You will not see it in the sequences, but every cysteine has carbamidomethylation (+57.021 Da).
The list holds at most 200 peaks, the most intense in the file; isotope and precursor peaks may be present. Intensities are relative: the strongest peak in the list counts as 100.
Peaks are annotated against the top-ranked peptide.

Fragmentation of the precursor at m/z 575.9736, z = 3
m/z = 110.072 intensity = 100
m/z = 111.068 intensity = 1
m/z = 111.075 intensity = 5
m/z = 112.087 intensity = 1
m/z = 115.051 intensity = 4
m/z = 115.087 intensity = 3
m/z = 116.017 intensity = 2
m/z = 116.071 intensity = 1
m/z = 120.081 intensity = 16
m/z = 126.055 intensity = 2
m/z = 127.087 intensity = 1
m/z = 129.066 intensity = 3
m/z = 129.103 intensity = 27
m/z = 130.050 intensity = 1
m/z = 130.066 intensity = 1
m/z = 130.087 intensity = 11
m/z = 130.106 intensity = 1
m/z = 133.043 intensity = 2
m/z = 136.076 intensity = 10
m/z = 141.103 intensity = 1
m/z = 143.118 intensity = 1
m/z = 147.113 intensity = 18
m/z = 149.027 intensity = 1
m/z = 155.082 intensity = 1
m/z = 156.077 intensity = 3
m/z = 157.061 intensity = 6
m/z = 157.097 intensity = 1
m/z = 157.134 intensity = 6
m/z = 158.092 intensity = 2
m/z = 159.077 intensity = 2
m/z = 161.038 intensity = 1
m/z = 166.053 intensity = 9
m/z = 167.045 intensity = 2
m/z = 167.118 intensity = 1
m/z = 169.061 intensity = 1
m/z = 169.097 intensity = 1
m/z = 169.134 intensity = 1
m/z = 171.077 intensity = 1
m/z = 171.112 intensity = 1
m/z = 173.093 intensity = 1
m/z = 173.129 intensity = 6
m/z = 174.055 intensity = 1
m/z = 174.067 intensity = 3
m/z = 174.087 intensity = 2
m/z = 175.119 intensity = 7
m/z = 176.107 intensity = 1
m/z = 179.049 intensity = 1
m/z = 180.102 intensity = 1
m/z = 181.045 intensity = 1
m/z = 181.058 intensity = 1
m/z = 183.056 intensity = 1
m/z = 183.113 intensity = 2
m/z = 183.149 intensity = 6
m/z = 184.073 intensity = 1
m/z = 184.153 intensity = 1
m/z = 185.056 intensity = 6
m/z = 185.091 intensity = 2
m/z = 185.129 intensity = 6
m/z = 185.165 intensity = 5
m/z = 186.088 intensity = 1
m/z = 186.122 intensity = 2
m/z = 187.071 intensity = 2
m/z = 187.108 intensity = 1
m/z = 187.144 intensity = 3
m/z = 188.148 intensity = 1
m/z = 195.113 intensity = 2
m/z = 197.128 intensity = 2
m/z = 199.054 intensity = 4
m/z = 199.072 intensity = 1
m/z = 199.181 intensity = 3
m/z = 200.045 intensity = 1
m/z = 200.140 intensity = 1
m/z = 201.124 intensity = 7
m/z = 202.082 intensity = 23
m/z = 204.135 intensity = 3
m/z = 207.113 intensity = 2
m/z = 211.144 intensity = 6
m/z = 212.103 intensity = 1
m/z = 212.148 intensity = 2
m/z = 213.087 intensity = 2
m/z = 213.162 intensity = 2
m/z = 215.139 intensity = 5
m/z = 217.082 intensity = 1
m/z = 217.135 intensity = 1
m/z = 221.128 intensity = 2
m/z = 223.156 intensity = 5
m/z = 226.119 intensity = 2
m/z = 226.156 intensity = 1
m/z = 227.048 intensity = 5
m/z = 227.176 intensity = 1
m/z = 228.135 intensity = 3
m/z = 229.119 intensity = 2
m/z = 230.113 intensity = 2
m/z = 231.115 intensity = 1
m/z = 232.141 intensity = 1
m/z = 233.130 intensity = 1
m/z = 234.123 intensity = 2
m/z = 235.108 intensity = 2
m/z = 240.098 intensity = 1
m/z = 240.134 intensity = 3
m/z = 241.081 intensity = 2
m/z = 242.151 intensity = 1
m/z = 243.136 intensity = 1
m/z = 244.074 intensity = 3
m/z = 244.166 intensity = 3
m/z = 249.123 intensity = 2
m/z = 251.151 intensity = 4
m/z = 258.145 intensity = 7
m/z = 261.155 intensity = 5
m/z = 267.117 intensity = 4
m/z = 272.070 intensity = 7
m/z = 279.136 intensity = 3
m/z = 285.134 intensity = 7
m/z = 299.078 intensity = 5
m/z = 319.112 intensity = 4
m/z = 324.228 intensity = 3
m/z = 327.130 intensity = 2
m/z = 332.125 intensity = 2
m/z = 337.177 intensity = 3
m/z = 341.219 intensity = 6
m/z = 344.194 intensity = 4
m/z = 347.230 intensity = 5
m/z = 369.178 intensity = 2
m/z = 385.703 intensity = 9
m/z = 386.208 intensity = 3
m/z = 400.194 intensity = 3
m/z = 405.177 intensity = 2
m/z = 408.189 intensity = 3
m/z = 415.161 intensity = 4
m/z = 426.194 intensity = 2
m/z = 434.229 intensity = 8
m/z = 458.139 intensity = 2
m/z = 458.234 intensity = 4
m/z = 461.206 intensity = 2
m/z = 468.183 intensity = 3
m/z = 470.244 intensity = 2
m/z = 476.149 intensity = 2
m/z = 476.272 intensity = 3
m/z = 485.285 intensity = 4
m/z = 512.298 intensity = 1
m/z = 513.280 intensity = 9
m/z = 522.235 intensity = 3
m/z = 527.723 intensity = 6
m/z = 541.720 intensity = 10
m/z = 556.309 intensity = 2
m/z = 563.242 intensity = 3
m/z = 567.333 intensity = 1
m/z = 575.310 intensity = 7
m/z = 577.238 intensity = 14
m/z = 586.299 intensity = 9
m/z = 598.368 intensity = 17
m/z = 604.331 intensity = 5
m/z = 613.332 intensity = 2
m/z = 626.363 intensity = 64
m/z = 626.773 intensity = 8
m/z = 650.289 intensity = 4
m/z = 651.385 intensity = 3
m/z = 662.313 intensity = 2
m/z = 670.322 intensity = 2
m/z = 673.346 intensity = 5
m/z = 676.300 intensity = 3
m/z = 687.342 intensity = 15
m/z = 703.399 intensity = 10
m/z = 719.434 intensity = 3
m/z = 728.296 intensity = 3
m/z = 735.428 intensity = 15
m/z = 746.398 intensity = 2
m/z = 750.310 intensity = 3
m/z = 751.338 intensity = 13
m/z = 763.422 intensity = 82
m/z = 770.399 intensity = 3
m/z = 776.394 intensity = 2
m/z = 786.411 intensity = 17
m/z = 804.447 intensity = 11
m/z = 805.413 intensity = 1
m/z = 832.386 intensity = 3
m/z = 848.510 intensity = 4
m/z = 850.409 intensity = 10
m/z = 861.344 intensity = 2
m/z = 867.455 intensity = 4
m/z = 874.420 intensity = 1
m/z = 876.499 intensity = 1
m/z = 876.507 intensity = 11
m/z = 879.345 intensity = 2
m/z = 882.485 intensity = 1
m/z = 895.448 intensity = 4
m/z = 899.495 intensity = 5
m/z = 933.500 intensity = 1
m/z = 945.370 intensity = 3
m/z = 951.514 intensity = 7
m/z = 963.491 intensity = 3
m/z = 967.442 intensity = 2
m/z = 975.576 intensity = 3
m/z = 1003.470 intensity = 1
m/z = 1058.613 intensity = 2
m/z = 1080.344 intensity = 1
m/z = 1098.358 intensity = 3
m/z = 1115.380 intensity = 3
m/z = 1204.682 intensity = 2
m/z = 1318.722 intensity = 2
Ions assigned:
147.113 → y1 +K
204.135 → y2 +G
261.155 → y3 +G
408.189 → y4 +M(+15.99)
522.235 → y5 +N
650.289 → y7 +GA
751.338 → y8 +T
850.409 → y9 +V
963.491 → y10 +I
400.194 → b4
513.280 → b5 +I
626.363 → b6 +L
763.422 → b7 +H
876.507 → b8 +I
975.576 → b9 +V
1204.682 → b12 +TGA
1318.722 → b13 +N
129.103 → y1-H2O
130.087 → y1-NH3
186.122 → y2-H2O
187.108 → y2-NH3
344.194 → y4-CH4SO
458.234 → y5-CH4SO
586.299 → y7-CH4SO
687.342 → y8-CH4SO
786.411 → y9-CH4SO
899.495 → y10-CH4SO
776.394 → y16-H2O++
746.398 → b7-NH3
1058.613 → b10-H2O
485.285 → a5
598.368 → a6
735.428 → a7
848.510 → a8
115.051 → GG internal
129.066 → GA internal
143.118 → GI-CO internal
158.092 → AN-CO internal
159.077 → TG internal
169.061 → GE-H2O internal
171.112 → GI internal
173.129 → VT-CO internal
183.113 → VT-H2O internal
185.165 → IV-CO internal
186.088 → AN internal
187.071 → GE internal
199.181 → IL-CO internal
201.124 → VT internal
212.103 → TGA-H2O internal
213.162 → IV internal
223.156 → LH-CO internal
227.176 → IL internal
230.113 → TGA internal
240.134 → VTG-H2O internal
251.151 → LH internal
258.145 → VTG internal
110.072 → H immonium
112.087 → R-NH3 immonium
111.075 → H immonium isotope
Likeliest peptide: RGEGILHIVTGANM(+15.99)GGK
Estimated probability: 0.99
Mass error: -0.1 ppm; Backbone bonds with an ion: 12 of 16; Observed mass: 1724.899 Da; Stretches of unproven order: R1-G4, G11-A12

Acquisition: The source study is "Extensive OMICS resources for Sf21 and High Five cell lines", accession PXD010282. Species listed for the study: Spodoptera frugiperda and Trichoplusia ni. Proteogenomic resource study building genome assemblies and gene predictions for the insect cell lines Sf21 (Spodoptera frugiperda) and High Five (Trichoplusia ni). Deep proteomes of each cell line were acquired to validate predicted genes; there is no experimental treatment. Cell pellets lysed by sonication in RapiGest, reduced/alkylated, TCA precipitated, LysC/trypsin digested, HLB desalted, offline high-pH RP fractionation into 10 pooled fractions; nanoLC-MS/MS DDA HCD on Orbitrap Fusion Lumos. Sample conditions: strain: Sf21; material: cells; extract: tryptic peptides, high pH reversed-phase prefractionated; method: MaxQuant Andromeda peak list, HCD FTMS. The protein sample was treated with trypsin for digestion. The software merged each recognised isotope cluster into one peak at charge 1.